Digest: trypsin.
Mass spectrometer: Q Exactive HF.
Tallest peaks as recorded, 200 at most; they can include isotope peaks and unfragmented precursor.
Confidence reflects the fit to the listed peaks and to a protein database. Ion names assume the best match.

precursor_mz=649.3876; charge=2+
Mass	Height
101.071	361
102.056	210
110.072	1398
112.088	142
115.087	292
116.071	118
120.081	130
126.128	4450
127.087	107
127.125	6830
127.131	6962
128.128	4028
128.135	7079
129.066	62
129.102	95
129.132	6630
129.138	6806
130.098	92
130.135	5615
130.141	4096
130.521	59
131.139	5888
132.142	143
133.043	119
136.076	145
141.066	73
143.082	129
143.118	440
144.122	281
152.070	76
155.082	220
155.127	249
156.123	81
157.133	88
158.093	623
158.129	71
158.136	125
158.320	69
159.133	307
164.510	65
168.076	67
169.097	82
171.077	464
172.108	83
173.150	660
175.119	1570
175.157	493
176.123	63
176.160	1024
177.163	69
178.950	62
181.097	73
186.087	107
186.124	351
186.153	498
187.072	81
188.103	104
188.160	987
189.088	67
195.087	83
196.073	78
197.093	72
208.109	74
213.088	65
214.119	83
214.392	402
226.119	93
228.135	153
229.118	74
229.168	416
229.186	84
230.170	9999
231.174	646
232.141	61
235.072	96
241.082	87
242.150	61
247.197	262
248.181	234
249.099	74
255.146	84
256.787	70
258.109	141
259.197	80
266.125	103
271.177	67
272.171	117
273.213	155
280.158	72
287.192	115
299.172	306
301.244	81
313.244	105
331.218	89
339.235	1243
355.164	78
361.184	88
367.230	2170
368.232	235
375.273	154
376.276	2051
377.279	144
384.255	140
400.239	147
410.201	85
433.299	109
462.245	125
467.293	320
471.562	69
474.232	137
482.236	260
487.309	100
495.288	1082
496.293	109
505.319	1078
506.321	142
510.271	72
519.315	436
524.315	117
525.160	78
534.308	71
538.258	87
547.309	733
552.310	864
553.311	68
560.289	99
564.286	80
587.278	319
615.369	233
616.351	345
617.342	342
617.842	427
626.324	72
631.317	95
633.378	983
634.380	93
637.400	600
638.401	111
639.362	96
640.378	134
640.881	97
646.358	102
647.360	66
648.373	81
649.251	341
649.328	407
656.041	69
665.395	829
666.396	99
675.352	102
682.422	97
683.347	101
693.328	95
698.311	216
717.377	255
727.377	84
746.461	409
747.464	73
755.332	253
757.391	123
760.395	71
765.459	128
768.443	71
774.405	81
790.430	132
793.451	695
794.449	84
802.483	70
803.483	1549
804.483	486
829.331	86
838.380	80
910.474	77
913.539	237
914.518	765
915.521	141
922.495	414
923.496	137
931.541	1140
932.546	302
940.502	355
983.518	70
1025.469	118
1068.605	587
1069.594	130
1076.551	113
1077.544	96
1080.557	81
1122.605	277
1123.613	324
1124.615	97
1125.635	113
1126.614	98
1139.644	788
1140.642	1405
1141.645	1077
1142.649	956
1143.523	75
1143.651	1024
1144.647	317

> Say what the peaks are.
376.276 → y_1
505.319 → y_2
633.378 → y_3
746.461 → y_4
803.483 → y_5
931.541 → y_6
367.230 → b_1
495.288 → b_2
552.310 → b_3
665.395 → b_4
793.451 → b_5
922.495 → b_6
487.309 → y_2-H2O
615.369 → y_3-H2O
616.351 → y_3-NH3
913.539 → y_6-H2O
914.518 → y_6-NH3
339.235 → a_1
467.293 → a_2
524.315 → a_3
637.400 → a_4
765.459 → a_5
640.378 → parent-H2O++
299.172 → QGL internal
101.071 → immonium Q
102.056 → immonium E
110.072 → immonium H
230.170 → intact tag
126.128 → reporter
127.125 → reporter
127.131 → reporter
128.128 → reporter
128.135 → reporter
129.132 → reporter
129.138 → reporter
130.135 → reporter
130.141 → reporter
131.139 → reporter
132.142 → reporter isotope
231.174 → intact tag isotope
368.232 → b_1 isotope
377.279 → y_1 isotope
496.293 → b_2 isotope
506.321 → y_2 isotope
553.311 → b_3 isotope
634.380 → y_3 isotope
638.401 → a_4 isotope
640.881 → parent-H2O++ isotope
666.396 → b_4 isotope
747.464 → y_4 isotope
794.449 → b_5 isotope
804.483 → y_5 isotope
915.521 → y_6-NH3 isotope
923.496 → b_6 isotope
932.546 → y_6 isotope

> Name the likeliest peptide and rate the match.
[TMT6plex]-HQGLQEK[TMT6plex] (confidence 99%)

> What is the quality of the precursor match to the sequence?
The deviation from the calculated m/z of 649.3851 is +3.9 ppm.

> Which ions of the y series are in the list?
y1, y2, y3, y4, y5 and y6.

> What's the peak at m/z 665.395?
The signal at m/z 665.395 is annotated b_4: the first 4 residues (HQGL), charge 1+.

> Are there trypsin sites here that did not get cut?
No site was missed.